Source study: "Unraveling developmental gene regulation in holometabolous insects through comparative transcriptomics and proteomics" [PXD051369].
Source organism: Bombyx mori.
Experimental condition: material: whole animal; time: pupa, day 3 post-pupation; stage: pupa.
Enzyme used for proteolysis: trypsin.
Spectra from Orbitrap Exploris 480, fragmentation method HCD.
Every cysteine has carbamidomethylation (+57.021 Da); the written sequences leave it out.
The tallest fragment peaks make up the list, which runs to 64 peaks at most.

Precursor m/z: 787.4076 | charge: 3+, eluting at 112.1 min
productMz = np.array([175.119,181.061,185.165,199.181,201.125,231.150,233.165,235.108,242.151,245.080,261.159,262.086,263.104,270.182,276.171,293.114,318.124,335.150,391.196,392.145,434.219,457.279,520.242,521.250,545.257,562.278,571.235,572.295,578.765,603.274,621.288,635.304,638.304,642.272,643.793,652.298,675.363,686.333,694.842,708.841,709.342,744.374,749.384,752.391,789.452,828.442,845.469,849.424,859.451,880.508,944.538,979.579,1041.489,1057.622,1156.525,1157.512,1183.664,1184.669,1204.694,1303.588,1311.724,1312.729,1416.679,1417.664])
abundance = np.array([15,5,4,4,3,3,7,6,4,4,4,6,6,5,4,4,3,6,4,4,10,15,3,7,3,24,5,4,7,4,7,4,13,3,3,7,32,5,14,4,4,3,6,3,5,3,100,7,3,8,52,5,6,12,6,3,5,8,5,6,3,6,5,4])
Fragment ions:
175.12,y1
233.17,internal-FL-CO
235.11,internal-FD-CO
242.15,internal-LQ
245.08,internal-DE
261.16,internal-FL
263.10,internal-FD
270.18,internal-LVG
276.17,b2
293.11,internal-YE
318.12,y2-NH3
335.15,y2
391.20,b3
392.15,internal-FDE
434.22,y3
520.24,b4
521.25,b8++
545.26,y4-NH3
562.28,y4
578.77,b9++
603.27,b5-H2O
621.29,b5
652.30,b10++
675.36,y5
708.84,b11++
709.34,b11++ iso1
749.38,b6
828.44,y7-NH3
845.47,y7
944.54,y8
1041.49,b8
1057.62,y9
1156.53,b9
1204.69,y10
1303.59,b10
1416.68,b11
Leading candidate: KFDETKYEDFLVGLLQVCR (prob. 0.99)
Modified residues: only the fixed ones; Formula: C107H166N26O32S; Precursor error: +5.4 ppm; Cleavages seen: 15 of 18; Observed mass: 2359.201 Da